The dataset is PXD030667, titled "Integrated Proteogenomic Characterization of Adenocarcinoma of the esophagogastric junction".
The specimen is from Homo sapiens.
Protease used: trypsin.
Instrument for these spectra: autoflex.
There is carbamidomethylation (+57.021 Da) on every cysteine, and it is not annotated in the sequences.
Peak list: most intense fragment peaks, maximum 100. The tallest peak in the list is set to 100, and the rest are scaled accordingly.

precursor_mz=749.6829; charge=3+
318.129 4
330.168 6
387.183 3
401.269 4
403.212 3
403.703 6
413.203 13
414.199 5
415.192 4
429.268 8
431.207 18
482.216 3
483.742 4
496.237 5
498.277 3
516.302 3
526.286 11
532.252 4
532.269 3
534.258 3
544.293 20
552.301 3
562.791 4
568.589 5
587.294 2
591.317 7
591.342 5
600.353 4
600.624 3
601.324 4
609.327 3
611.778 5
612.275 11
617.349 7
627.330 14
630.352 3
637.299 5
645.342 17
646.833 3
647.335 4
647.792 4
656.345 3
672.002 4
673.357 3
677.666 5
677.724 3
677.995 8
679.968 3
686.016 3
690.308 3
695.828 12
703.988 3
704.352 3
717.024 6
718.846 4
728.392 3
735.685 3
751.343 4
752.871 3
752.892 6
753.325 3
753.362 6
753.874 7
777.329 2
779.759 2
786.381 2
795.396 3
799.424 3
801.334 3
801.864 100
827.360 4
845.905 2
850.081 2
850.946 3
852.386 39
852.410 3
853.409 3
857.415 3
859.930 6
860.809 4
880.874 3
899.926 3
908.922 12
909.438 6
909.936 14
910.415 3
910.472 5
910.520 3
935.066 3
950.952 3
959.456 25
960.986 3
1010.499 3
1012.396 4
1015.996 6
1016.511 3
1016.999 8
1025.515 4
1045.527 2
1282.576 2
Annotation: 611.778: y10²⁺ | 695.828: y12²⁺ +PA | 753.325: y13²⁺ +D | 801.864: y14²⁺ +P | 852.386: y15²⁺ +T | 908.922: y16²⁺ +L | 959.456: y17²⁺ +T | 1015.996: y18²⁺ +L | 677.666: y18³⁺ | 330.168: b3 +SEL | 431.207: b4 +T | 544.293: b5 +L | 645.342: b6 +T | 857.415: b8 +PD | 1025.515: b10 +PA | 591.342: y5-H3PO4 | 728.392: y6-H3PO4 | 799.424: y7-H3PO4 | 562.791: y10-H3PO4²⁺ | 646.833: y12-H3PO4²⁺ | 704.352: y13-H3PO4²⁺ | 752.871: y14-H3PO4²⁺ | 859.930: y16-H3PO4²⁺ | 899.926: y16-H2O²⁺ | 910.472: y17-H3PO4²⁺ | 950.952: y17-NH3²⁺ | 413.203: b4-H2O | 526.286: b5-H2O | 627.330: b6-H2O | 516.302: a5 | 617.349: a6 | 717.024: precursor-H3PO4³⁺ | 429.268: internal LTLT | 647.335: y12-H3PO4²⁺+i | 677.995: y18³⁺+i
Likeliest peptide: SELTLTPDPAPPMAHS[+79.9663]PLHR
Posterior probability: 99%
Next best: none close
Formula: C95H152N27O32PS; Calculated monoisotopic mass: 2246.0555 Da; Intensity explained: 60%; Protein: Sphingosine kinase 2 (SPHK2, Q9NRA0); Observed mass: 2246.027 Da; Residues the ladder does not order: S1-E2, P9-A10, P11-R20